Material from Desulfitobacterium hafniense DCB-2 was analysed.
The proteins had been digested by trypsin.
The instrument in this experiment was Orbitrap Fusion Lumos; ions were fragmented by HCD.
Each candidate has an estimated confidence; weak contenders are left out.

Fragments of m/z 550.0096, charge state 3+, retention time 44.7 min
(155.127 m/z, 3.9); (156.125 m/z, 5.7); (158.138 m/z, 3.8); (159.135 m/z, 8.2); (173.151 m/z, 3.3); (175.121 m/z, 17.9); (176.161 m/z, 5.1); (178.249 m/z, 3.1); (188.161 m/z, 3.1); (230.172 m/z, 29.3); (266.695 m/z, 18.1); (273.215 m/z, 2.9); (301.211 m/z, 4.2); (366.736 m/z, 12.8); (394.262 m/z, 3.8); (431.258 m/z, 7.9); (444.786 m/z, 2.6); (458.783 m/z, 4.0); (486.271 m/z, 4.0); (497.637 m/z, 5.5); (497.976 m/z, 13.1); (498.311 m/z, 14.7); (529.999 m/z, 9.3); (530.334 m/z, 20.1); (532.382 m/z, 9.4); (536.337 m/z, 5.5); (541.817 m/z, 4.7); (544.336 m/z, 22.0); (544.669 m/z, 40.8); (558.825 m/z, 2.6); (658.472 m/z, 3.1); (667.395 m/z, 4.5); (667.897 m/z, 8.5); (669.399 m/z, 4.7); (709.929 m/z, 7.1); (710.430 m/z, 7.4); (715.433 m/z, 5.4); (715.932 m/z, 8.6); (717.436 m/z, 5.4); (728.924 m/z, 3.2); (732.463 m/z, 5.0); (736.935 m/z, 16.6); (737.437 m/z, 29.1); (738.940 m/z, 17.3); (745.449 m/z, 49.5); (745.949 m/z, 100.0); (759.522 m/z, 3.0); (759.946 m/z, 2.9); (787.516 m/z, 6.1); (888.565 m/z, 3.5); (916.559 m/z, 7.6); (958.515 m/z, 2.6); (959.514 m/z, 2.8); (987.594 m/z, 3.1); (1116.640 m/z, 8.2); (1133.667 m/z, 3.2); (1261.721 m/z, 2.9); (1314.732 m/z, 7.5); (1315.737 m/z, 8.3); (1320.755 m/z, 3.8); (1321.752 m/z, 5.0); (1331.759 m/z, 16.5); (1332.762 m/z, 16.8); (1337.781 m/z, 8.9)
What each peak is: 175.121 y(1)+, 532.382 y(2)+, 266.695 y(2)++, 732.463 y(4)+, 366.736 y(4)++, 431.258 y(5)++, 301.211 b(1)+, 658.472 b(2)+, 787.516 b(3)+, 394.262 b(3)++, 916.559 b(4)+, 458.783 b(4)++, 987.594 b(5)+, 1116.640 b(6)+, 558.825 b(6)++, 715.433 y(4)-NH3+, 273.215 a(1)+, 759.522 a(3)+, 888.565 a(4)+, 544.336 precursor-NH3+++, 230.172 whole tag, 544.669 precursor-NH3+++ isotope
Assignment: [TMT6plex]-AK[TMT6plex]EEAEK[TMT6plex]R (confidence 0.99)
Mods: a TMT 6/10/11-plex tag on the N-terminus, a TMT 6/10/11-plex tag on K2 and a TMT 6/10/11-plex tag on K7
Elemental formula: C63[13C]12H129N16[15N]3O21
Bonds covered: 7 of 7
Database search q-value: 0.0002
Order taken from the database: none